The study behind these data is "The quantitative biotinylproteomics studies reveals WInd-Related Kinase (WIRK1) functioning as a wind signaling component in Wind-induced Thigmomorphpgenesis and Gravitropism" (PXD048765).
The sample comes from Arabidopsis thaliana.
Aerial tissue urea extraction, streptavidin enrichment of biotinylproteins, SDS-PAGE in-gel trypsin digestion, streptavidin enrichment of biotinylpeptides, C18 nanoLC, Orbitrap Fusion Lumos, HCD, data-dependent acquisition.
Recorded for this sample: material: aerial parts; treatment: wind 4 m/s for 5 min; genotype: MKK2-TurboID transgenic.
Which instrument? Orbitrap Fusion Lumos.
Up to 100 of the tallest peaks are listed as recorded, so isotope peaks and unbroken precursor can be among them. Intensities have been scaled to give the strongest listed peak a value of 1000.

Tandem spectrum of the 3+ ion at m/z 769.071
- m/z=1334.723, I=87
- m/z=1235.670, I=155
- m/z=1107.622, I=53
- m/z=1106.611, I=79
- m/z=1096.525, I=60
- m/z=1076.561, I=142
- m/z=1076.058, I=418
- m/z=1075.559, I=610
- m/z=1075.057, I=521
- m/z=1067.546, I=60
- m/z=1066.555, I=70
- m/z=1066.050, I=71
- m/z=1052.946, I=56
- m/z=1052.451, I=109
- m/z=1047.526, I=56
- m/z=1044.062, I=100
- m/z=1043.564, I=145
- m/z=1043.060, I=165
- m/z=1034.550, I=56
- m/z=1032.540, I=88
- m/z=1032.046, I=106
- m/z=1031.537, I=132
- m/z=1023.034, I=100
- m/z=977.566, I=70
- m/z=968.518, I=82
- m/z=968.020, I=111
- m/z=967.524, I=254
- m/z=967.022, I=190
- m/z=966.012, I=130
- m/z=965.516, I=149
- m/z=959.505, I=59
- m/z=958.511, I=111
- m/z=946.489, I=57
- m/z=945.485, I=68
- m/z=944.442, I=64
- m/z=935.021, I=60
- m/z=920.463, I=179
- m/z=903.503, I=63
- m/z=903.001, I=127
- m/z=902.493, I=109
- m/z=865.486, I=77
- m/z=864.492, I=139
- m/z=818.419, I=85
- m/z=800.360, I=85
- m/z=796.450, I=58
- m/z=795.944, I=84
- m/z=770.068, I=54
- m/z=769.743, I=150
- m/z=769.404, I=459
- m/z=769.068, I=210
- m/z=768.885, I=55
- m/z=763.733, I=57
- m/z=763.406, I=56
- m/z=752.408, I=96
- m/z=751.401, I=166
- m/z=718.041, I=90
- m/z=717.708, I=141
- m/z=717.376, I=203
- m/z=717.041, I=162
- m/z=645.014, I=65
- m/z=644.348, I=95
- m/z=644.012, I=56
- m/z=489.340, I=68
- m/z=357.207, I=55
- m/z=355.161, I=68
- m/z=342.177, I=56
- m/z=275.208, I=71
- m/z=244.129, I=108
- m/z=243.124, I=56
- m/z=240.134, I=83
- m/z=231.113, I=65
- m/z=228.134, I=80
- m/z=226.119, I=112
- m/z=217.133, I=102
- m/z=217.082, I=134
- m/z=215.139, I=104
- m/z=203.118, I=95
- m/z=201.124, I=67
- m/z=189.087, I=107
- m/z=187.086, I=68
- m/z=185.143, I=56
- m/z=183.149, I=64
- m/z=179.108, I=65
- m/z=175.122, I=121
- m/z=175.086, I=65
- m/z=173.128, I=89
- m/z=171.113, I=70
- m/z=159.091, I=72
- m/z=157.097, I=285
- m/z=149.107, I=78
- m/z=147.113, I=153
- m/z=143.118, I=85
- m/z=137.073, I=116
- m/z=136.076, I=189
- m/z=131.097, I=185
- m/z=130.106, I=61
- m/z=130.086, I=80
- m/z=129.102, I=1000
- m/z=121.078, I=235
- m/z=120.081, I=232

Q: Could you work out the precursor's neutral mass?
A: It is 2304.191 Da, since (m/z − 1.00728) × 3 gives that value.

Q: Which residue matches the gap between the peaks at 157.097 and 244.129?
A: Delta = 87.032; match: serine (S) (residue mass 87.032).

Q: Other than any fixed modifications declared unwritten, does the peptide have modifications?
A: Yes. Mods: oxidation on M15.

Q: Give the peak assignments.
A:
147.113,y1
275.208,y2
489.340,y4
751.401,y6
864.492,y7
977.566,y8
1106.611,y9
1235.670,y10
1334.723,y11
795.944,y13(2+)
902.493,y15(2+)
967.022,y16(2+)
1031.537,y17(2+)
1075.057,y18(2+)
717.041,y18(3+)
157.097,b2
244.129,b3
130.086,y1-NH3
935.021,y16-CH4SO(2+)
958.511,y16-NH3(2+)
1023.034,y17-NH3(2+)
1043.060,y18-CH4SO(2+)
1066.050,y18-H2O(2+)
226.119,b3-H2O
355.161,b4-H2O
129.102,a2
769.068,precursor(3+)
189.087,internal SE-CO
215.139,internal TL
217.082,internal SE
228.134,internal VQ
342.177,internal NVQ
130.106,a2 13C
717.376,y18(3+) 13C
717.708,y18(3+) 13C2
718.041,y18(3+) 13C3
752.408,y6 13C
769.404,precursor(3+) 13C
769.743,precursor(3+) 13C2
770.068,precursor(3+) 13C3
796.450,y13(2+) 13C
865.486,y7 13C
903.001,y15(2+) 13C
903.503,y15(2+) 13C2
967.524,y16(2+) 13C
968.020,y16(2+) 13C2
968.518,y16(2+) 13C3
1032.046,y17(2+) 13C
1032.540,y17(2+) 13C2
1043.564,y18-CH4SO(2+) 13C
1044.062,y18-CH4SO(2+) 13C2
1066.555,y18-H2O(2+) 13C
1075.559,y18(2+) 13C
1076.058,y18(2+) 13C2
1076.561,y18(2+) 13C3
1107.622,y9 13C

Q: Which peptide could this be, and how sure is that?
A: {"GVSEENVQKVEELIM(+15.99)DTLKK": "99%"}